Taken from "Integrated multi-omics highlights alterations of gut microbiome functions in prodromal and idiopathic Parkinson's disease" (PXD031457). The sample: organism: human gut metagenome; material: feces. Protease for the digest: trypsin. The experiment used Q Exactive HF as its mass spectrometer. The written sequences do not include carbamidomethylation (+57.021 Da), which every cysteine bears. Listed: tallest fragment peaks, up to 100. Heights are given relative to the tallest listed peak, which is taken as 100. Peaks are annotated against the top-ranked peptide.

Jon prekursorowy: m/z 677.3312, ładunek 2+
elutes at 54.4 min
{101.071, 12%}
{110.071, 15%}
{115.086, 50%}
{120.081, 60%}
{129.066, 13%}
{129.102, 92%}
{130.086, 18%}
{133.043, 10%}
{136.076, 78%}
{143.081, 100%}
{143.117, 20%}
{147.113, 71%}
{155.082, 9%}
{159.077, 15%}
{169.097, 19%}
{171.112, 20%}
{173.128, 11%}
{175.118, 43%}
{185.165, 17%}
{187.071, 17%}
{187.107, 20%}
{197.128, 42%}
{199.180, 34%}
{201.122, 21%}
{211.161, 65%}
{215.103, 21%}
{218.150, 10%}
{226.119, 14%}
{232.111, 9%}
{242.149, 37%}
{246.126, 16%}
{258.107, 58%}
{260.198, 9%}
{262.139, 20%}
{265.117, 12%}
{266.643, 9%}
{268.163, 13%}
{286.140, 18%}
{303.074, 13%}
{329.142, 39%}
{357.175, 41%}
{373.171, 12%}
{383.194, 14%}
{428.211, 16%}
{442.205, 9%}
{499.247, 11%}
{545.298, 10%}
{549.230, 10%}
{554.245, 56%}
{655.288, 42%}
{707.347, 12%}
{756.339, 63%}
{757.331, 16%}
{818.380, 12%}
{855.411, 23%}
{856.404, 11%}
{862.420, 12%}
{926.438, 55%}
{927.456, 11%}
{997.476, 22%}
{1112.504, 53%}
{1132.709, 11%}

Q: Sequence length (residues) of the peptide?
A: A total of 13 residues.

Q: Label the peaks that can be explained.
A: y1+ +K = 147.113, y2+ +D = 262.139, y4+ +YE = 554.245, y5+ +T = 655.288, y6+ +T = 756.339, y7+ +V = 855.411, y8+ +A = 926.438, y9+ +A = 997.476, y10+ +D = 1112.504, b2+ +AA = 143.081, b3+ +V = 242.149, b4+ +D = 357.175, b5+ +A = 428.211, b6+ +A = 499.247, y1-H2O+ = 129.102, y1-NH3+ = 130.086, y3-H2O+ = 373.171, a2+ = 115.086, AV-CO internal = 143.117, DA-CO internal = 159.077, AV internal = 171.112, VT-CO internal = 173.128, DA internal = 187.071, VD-CO internal = 187.107, VT internal = 201.122, VD internal = 215.103, DAA internal = 258.107, TY internal = 265.117, AVD internal = 286.140, Imm-Y = 136.076, y6+ isotope = 757.331, y7+ isotope = 856.404, y8+ isotope = 927.456

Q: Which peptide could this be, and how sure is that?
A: AAVDAAVTTYEDK, probability 99%